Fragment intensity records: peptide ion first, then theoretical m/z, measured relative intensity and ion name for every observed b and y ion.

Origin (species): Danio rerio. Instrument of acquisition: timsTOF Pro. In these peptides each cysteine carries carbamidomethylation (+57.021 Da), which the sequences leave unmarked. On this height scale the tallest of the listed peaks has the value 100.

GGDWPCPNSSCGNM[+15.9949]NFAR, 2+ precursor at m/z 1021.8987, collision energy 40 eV
246.156	100	y2
416.156	43	b4
507.267	23	y4
513.209	56	b5
673.240	23	b6
768.346	27	y6
825.367	36	y7
884.336	12	b8
971.368	17	b9
985.398	42	y8
1072.430	83	y9
1159.462	26	y10
1370.558	16	y12
1627.641	30	y14

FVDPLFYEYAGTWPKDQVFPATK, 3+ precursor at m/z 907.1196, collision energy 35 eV
247.144	41	b2
248.160	8	y2
319.198	3	y3
362.171	100	b3
416.250	24	y4
453.240	20	y8²⁺
459.224	9	b4
517.287	14	y9²⁺
563.319	28	y5
565.814	5	y10²⁺
572.308	8	b5
658.854	5	y11²⁺
662.387	14	y6
709.377	18	y12²⁺
719.376	16	b6
737.888	21	y13²⁺
773.407	25	y14²⁺
790.446	17	y7
854.938	18	y15²⁺
882.440	5	b7
905.473	9	y8
919.460	15	y16²⁺
1000.991	15	y17²⁺
1011.482	11	b8
1074.526	21	y18²⁺
1130.620	15	y10
1131.068	13	y19²⁺
1179.594	18	y20²⁺
1237.107	39	y21²⁺
1286.642	4	y22²⁺

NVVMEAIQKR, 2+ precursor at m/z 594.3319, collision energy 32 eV
214.119	53	b2
303.214	63	y2
313.187	85	b3
431.272	63	y3
444.228	26	b4
544.357	72	y4
615.394	100	y5
644.307	49	b6
744.436	22	y6
757.391	10	b7
875.477	60	y7
974.545	44	y8
1073.614	13	y9

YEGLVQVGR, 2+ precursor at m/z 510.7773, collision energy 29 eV
232.140	4	y2
293.113	10	b2
331.209	11	y3
350.135	25	b3
459.267	35	y4
463.219	5	b4
558.336	54	y5
562.287	1	b5
671.420	12	y6
690.346	1	b6
728.441	100	y7
857.484	17	y8

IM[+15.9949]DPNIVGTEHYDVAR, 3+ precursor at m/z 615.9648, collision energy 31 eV
246.156	28	y2
261.127	34	b2
312.161	29	y5²⁺
345.224	33	y3
376.154	70	b3
380.690	57	y6²⁺
445.212	37	y7²⁺
460.251	39	y4
495.736	30	y8²⁺
524.246	57	y9²⁺
573.781	70	y10²⁺
587.249	27	b5
612.290	28	b11²⁺
623.315	13	y5
630.323	46	y11²⁺
687.344	43	y12²⁺
700.333	37	b6
735.870	100	y13²⁺
760.374	32	y6
793.384	32	y14²⁺
799.402	17	b7
836.388	17	b15²⁺
866.902	18	y15²⁺
889.416	17	y7
990.464	16	y8
1047.485	47	y9
1086.514	13	b10
1146.554	29	y10
1373.681	14	y12

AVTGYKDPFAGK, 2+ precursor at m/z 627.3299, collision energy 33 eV
204.134	14	y2
272.160	13	b3
275.171	7	y3
329.182	8	b4
422.240	4	y4
492.245	12	b5
519.293	100	y5
620.340	12	b6
634.320	33	y6
735.367	29	b7
762.414	16	y7
832.420	13	b8
925.478	3	y8
979.488	7	b9
982.499	15	y9
1050.526	8	b10
1083.547	23	y10
1107.547	4	b11

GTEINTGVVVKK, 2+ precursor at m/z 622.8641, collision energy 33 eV
275.208	29	y2
288.119	14	b3
374.276	35	y3
401.203	12	b4
473.345	40	y4
515.246	16	b5
572.413	15	y5
616.294	14	b6
629.434	28	y6
673.315	16	b7
730.482	48	y7
772.384	27	b8
844.525	100	y8
871.452	7	b9
957.609	14	y9
970.520	11	b10
1086.652	10	y10

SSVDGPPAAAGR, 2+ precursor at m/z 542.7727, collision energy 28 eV
274.140	26	b3
374.215	42	y4
389.167	24	b4
445.252	91	y5
446.188	20	b5
542.305	84	y6
543.241	32	b6
639.357	76	y7
640.294	11	b7
696.379	100	y8
711.331	69	b8
811.406	25	y9
910.474	56	y10

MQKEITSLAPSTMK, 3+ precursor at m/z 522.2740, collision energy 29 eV
260.106	57	b2
278.153	100	y2
282.147	80	y5²⁺
317.665	51	y6²⁺
374.207	78	y7²⁺
379.201	26	y3
388.201	73	b3
409.707	51	b7²⁺
466.233	26	y4
466.250	53	b8²⁺
468.247	12	y9²⁺
501.768	37	b9²⁺
517.244	15	b4
550.294	30	b10²⁺
563.286	30	y5
589.310	43	y11²⁺
630.328	64	b5
634.323	78	y6
644.334	12	b12²⁺
653.358	12	y12²⁺
717.387	23	y13²⁺
731.376	60	b6
747.407	70	y7
818.408	23	b7
834.439	44	y8
931.492	15	b8
935.487	23	y9
1177.613	12	y11

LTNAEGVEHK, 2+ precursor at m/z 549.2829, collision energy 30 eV
284.172	44	y2
329.182	13	b3
400.219	26	b4
413.214	27	y3
512.283	24	y4
569.304	63	y5
586.283	42	b6
698.347	62	y6
769.384	54	y7
883.427	100	y8
951.453	6	b9
984.474	23	y9